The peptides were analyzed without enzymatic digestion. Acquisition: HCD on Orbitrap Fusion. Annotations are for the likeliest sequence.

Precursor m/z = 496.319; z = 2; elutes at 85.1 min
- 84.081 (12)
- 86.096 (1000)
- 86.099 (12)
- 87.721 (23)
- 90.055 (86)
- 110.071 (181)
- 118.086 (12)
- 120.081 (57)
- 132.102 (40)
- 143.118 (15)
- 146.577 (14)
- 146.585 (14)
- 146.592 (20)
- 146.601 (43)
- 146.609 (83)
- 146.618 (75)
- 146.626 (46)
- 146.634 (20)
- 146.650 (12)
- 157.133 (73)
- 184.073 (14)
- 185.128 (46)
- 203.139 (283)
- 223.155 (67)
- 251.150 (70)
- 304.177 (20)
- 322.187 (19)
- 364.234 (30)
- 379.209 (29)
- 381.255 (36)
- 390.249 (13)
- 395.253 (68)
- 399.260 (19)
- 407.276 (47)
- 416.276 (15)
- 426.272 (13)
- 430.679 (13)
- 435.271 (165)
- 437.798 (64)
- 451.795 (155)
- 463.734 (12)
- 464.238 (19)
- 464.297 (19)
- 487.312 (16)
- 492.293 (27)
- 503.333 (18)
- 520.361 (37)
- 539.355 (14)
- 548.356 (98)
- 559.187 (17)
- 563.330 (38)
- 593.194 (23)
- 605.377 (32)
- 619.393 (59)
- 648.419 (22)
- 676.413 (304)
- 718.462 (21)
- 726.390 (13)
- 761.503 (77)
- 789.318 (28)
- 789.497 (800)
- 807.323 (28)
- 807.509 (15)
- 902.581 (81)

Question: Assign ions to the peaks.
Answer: 90.055 -> y1 +A; 203.139 -> y2 +L; 807.509 -> y8; 185.128 -> b2 +AL; 435.271 -> b4 +IH; 548.356 -> b5 +I; 619.393 -> b6 +A; 676.413 -> b7 +G; 789.497 -> b8 +I; 395.253 -> b8++; 902.581 -> b9 +L; 451.795 -> b9++; 157.133 -> a2; 407.276 -> a4; 520.361 -> a5; 648.419 -> a7; 761.503 -> a8; 487.312 -> precursor-H2O++; 223.155 -> IH-CO internal; 251.150 -> IH internal; 322.187 -> HIA internal; 364.234 -> LIH internal; 379.209 -> HIAG internal; 86.096 -> imm L/I; 110.071 -> imm H

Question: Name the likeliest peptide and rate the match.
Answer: ALIHIAGILA
P(correct): 98%

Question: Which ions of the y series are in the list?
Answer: y1, y2 and y8.